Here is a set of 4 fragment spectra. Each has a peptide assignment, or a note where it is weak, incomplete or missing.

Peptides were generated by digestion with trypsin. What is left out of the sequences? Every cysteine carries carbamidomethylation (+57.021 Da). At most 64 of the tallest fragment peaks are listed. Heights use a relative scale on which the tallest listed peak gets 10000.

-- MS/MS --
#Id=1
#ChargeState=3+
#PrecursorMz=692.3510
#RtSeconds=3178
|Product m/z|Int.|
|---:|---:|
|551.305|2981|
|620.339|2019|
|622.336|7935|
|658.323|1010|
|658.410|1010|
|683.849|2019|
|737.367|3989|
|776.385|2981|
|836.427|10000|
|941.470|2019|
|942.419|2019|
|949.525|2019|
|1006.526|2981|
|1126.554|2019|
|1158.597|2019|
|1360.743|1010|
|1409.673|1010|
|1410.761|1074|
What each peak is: 551.305 [y5+], 622.336 [y6+], 737.367 [y7+], 836.427 [y8+], 949.525 [y9+], 1006.526 [y10+], 620.339 [b5+], 941.470 [b8+], 1126.554 [b10+], 776.385 [b7-H2O+], 942.419 [b18-NH3++]
Likeliest peptide: TNRFTSSFQGIVDAYGVGR
Probability correct: 90%
Next best: n/a
Explained intensity: 82%
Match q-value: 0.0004
Residues the ladder does not order: T1-T5, S6-F8, Y15-R19

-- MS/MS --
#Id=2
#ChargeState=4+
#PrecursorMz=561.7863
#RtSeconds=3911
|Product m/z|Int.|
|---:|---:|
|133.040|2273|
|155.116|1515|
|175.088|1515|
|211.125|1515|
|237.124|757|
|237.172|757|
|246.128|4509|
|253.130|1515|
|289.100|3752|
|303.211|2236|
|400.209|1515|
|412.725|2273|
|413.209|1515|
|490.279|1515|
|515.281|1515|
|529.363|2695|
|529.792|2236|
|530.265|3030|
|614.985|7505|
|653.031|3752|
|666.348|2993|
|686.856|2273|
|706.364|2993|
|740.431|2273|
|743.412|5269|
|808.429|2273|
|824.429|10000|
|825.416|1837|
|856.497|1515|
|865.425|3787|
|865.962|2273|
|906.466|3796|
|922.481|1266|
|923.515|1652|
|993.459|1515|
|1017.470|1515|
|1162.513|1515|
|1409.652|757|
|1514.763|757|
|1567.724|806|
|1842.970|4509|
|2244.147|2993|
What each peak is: 303.211 [y2+], 666.348 [y5+], 824.429 [y7+], 412.725 [y7++], 808.429 [y13++], 865.425 [y14++], 1842.970 [y15+], 614.985 [y15+++], 289.100 [b3+], 515.281 [b5+], 2244.147 [parent+], 133.040 [imm. C(cam)]
Likeliest peptide: GACILNMLRDYLSADTFKR
Probability correct: 90%
Next best: n/a
Explained intensity: 43%
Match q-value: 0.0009
Residues the ladder does not order: G1-C3, M7-L12, S13-A14, D15-F17, K18-R19

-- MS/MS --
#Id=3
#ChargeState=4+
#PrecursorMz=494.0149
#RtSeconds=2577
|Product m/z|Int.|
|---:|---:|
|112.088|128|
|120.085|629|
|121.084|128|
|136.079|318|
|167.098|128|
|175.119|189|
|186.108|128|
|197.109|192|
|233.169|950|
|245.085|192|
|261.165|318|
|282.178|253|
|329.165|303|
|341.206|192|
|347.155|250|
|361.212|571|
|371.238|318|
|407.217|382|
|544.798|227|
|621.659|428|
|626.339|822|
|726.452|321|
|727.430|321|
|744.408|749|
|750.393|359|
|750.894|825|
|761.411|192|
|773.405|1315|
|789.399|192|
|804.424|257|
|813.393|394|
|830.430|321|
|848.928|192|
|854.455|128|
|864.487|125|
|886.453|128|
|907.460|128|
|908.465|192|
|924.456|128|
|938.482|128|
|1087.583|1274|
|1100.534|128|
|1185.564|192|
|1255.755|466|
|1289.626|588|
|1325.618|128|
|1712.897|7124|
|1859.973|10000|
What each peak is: 175.119 [y1+], 371.238 [y3+], 1087.583 [y8+], 1289.626 [y10+], 750.393 [y12++], 1712.897 [y14+], 1859.973 [y15+], 261.165 [b2+], 886.453 [b8+], 744.408 [y6-NH3+], 907.460 [y7-NH3+], 1185.564 [y9-NH3+], 233.169 [a2+], 112.088 [imm. R-NH3], 120.085 [imm. F], 136.079 [imm. Y]
Likeliest peptide: LFGRPLSDYYAYRPVR
Probability correct: 90%
Next best: n/a
Explained intensity: 70%
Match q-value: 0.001
Residues the ladder does not order: G3-R4, P5-L6, S7-D8, Y9-R13, P14-V15

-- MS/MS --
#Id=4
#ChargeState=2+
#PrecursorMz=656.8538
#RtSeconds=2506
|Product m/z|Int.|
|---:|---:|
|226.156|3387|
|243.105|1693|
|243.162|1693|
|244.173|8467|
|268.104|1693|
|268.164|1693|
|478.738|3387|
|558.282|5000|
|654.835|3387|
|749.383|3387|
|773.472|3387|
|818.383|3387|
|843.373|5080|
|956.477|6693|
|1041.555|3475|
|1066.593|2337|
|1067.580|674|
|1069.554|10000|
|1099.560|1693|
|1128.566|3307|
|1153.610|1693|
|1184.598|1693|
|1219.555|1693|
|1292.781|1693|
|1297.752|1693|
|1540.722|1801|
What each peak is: 244.173 [y2+], 1099.560 [y9+], 843.373 [b7+], 956.477 [b8+], 478.738 [b8++], 1069.554 [b9+], 226.156 [y2-H2O+], 1041.555 [a9+]
Likeliest peptide: GRDWNVDLIPK
Probability correct: 80%
Next best: other - 20%